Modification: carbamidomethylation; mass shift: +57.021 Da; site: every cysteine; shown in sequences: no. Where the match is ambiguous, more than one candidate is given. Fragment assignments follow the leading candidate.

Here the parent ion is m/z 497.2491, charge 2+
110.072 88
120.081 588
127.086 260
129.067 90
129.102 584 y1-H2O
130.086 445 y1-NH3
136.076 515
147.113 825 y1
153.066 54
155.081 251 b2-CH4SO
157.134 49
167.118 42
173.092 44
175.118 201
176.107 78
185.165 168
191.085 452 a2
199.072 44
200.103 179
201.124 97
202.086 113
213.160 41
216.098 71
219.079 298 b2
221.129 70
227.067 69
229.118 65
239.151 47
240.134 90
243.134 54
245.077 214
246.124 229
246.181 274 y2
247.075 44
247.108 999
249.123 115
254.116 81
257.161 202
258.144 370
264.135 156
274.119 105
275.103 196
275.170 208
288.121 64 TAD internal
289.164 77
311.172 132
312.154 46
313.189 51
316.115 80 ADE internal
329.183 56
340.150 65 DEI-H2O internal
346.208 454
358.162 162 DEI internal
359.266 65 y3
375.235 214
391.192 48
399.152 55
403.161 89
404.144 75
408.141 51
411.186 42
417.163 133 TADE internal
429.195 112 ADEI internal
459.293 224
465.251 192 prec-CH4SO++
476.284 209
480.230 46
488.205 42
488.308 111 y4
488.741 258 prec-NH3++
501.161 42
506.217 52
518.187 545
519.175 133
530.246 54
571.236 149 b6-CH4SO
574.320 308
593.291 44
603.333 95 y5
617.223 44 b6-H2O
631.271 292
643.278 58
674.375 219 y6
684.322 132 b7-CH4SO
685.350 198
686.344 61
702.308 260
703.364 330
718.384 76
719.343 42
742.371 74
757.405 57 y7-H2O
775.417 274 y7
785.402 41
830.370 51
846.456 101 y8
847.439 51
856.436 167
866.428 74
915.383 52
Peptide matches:
1. M(ox)ATADEIVK (0.99)
Molecular formula: C41H72N10O16S
Error: -1.2 ppm
Protein: Triokinase/FMN cyclase (TKFC, Q3LXA3)
Protein positions: 231-239
Taxon: Homo sapiens
Observed mass: 992.484 Da
Residues the ladder does not order: none

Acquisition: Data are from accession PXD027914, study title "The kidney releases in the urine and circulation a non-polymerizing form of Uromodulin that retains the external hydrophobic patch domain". Species: Homo sapiens. Digest: trypsin. Fragmentation method: HCD.